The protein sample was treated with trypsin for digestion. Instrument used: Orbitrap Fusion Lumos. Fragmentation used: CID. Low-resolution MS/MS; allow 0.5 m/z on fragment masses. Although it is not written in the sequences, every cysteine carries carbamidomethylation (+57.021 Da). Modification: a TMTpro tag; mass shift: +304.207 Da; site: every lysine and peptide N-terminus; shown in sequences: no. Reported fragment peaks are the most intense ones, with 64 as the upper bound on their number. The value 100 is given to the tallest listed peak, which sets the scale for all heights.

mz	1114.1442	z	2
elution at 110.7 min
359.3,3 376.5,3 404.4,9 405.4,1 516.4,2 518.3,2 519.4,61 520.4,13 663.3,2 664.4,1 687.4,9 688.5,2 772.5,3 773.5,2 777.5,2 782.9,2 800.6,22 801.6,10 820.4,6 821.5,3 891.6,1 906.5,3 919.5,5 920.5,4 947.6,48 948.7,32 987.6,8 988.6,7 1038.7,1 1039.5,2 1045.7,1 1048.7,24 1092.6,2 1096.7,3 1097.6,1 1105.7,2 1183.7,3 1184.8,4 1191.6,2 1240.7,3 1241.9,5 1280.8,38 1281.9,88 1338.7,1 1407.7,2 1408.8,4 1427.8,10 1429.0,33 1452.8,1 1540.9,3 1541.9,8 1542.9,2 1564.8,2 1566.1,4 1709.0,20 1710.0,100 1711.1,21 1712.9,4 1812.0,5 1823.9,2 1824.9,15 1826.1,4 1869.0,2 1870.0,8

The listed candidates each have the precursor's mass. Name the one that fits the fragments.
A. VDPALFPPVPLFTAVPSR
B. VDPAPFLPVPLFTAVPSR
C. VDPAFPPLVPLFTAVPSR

Candidate A: VDPALFPPVPLFTAVPSR. Compare the matched b and y ions: 16 for A, 12 for B and 11 for C.

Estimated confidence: very high, 99%
Peak labels: 359.3 y3, 777.5 y7, 987.6 y9, 1183.7 y11, 1280.8 y12, 1427.8 y13, 1540.9 y14, 1709.0 y16, 1823.9 y17, 404.4 b1, 519.4 b2, 687.4 b4, 800.6 b5, 947.6 b6, 1240.7 b9, 376.5 a1, 772.5 a5, 919.5 a6, 405.4 b1 M+1, 520.4 b2 M+1, 688.5 b4 M+1, 801.6 b5 M+1, 948.7 b6 M+1